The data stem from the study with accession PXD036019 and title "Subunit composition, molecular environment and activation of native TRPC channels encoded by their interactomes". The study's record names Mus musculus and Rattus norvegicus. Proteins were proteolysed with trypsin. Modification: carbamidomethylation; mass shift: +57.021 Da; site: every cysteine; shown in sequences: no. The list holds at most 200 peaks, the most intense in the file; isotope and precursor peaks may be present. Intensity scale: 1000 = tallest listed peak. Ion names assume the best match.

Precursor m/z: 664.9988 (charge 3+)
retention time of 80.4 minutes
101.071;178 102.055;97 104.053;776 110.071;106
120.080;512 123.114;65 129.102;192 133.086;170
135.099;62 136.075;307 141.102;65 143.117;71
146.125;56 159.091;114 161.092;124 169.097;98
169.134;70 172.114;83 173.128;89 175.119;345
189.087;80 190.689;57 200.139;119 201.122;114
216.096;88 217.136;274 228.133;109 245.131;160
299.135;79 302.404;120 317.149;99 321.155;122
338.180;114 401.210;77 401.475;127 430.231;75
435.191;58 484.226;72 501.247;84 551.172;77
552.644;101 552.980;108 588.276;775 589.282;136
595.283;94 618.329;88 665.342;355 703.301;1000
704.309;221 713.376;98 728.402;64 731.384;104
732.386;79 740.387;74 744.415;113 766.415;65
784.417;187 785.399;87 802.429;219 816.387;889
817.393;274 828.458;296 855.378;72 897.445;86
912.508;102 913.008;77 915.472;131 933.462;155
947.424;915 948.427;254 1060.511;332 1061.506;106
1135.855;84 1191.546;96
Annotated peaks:
101.071 immonium Q
104.053 immonium M
136.075 immonium Y
161.092 a2+
173.128 int(SL-CO)
175.119 y1+
189.087 b2+
201.122 int(SL)
216.096 int(SQ)
217.136 int(ML-CO)
245.131 int(ML)
299.135 b3-H2O+
317.149 b3+
321.155 y2-NH3+
338.180 y2+
430.231 b4+
484.226 y3-NH3+
501.247 y3+
588.276 y4+
589.282 y4+ iso1
703.301 y5+
704.309 y5+ iso1
713.376 b7-H2O+
731.384 b7+
732.386 b7+ iso1
784.417 b8-H2O+
785.399 b8-NH3+
802.429 b8+
816.387 y6+
817.393 y6+ iso1
915.472 b9-H2O+
933.462 b9+
947.424 y7+
948.427 y7+ iso1
1060.511 y8+
1061.506 y8+ iso1
1191.546 y9+
Top hit: TSQLTSLAMLMLDSYYR (high, 99%)
PTMs: none | Formula: C87H141N21O28S2 | Precursor mass error: +2.5 ppm | Bond coverage: 13 of 16 | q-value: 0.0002 | From protein: Phosphatidylinositol-3-phosphate phosphatase MTMR1 (Mtmr1, Q9Z2C4) | Observed mass: 1991.975 Da | Residues whose order the peaks leave open: T1-S2, T5-L7